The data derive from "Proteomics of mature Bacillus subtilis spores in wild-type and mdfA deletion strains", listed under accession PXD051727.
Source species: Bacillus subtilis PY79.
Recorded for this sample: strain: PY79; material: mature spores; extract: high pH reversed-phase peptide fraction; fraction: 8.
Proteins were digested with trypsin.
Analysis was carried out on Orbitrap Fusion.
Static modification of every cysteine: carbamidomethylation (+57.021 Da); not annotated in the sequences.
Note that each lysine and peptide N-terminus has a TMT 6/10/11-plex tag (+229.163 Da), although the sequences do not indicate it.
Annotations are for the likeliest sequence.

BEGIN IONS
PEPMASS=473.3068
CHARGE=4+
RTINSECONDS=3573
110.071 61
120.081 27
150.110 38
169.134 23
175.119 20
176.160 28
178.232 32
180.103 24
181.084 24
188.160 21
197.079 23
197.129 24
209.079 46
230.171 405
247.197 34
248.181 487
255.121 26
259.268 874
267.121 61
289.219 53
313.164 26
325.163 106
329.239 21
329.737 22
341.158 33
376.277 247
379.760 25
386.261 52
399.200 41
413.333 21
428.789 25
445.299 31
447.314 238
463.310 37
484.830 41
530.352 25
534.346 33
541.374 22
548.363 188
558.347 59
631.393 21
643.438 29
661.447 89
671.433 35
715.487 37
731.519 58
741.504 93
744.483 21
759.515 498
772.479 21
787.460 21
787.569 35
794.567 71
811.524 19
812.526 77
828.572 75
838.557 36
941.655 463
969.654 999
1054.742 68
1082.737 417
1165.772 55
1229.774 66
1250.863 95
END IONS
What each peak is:
230.171: cleaved tag
329.737: b2++
376.277: y1
428.789: b4++
447.314: y2
530.352: y3-H2O
548.363: y3
643.438: y4-H2O
661.447: y4
731.519: a3
741.504: b3-H2O
744.483: y5-CH4SO
759.515: b3
838.557: b4-H2O
941.655: a5
969.654: b5
1054.742: a6
1082.737: b6
1165.772: b7-CH4SO
1229.774: b7
Top hit: KATPIIM[Oxidation]LTAK (0.99)
Modifications: oxidation on M7
Mass error: -0.6 ppm
Matched intensity: 58%
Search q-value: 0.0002
From protein: Transcriptional regulatory protein ResD (resD, P35163)
Protein positions: 76-86
Species: Bacillus subtilis
Neutral mass: 1889.198 Da